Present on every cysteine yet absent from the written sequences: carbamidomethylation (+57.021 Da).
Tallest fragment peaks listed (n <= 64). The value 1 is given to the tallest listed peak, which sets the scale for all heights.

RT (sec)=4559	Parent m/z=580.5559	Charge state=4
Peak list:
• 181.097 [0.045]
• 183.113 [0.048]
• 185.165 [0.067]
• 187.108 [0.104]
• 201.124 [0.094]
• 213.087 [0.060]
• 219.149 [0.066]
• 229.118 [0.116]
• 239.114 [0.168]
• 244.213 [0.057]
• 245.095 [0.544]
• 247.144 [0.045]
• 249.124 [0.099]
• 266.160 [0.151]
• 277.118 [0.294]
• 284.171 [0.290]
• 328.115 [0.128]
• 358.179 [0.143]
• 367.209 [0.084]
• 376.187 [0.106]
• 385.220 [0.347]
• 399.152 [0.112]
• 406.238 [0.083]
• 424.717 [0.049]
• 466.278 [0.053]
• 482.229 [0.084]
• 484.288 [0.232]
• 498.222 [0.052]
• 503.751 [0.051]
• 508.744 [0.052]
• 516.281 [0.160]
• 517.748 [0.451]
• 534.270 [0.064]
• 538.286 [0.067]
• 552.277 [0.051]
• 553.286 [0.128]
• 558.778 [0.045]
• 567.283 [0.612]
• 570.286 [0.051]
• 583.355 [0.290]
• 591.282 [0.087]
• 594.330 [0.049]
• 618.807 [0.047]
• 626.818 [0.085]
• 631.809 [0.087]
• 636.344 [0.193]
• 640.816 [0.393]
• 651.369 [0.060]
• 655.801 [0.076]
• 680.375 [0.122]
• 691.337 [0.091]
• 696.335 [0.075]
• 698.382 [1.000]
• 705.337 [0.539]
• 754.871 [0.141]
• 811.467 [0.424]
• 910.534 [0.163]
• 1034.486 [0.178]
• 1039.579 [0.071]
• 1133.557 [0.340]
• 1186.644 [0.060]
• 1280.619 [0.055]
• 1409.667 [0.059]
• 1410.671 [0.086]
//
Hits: {"LKHEQPDDAVFEVIDVVTHK": 0.99}
Chemical formula: C104H163N27O33 | Monoisotopic mass: 2318.1907 Da | Matched intensity: 80% | Bond coverage: 13 of 19 | Protein match: Glycosyltransferase, putative (EHI_085980, C4M353) | Protein positions: 713-732 | Neutral mass: 2318.194 Da | Order not shown by the fragments: L1-Q5, P6-D7, H19-K20
Peak assignments:
  698.382 y6
  567.283 b10²⁺
  705.337 b12²⁺
  517.748 b9²⁺
  811.467 y7
  640.816 b11²⁺
  385.220 y3
  1133.557 b10
  277.118 int(FE)
  583.355 y5
  284.171 y2
  484.288 y4
  636.344 b5
  1034.486 b9
  239.114 int(TH)
  910.534 y8
  266.160 y2-H2O
  754.871 b13²⁺
  328.115 int(PDD)
  680.375 y6-H2O
  229.118 int(EV)
  399.152 int(PDDA)
  376.187 int(VFE)
  249.124 int(FE-CO)
  201.124 int(VT)
  631.809 b11-H2O²⁺
  1410.671 b12 M+1
  367.209 y3-H2O
  482.229 b8²⁺
  406.238 y7²⁺
  696.335 b12-H2O²⁺
  1039.579 y9
  219.149 int(VF-CO)
  213.087 int(PD)
  1186.644 y10
  1409.667 b12
  1280.619 b11
  466.278 y4-H2O
  508.744 b9-H2O²⁺
  498.222 int(PDDAV)
  424.717 b7²⁺
  183.113 int(VT-H2O)
  247.144 int(VF)

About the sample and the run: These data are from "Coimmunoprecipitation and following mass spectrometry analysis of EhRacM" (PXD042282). Material from Entamoeba histolytica HM-1:IMSS was analysed. The study asks which proteins bind the Rho small GTPase EhRacM, a negative regulator of macropinocytosis in Entamoeba histolytica. HA-tagged EhRacM and an empty HA vector (mock) were expressed in trophozoites, crosslinked, and immunoprecipitated with anti-HA. Three independent co-IP pairs were analysed by shotgun proteomics. The digesting enzyme was trypsin. Data acquired on Orbitrap Fusion Lumos.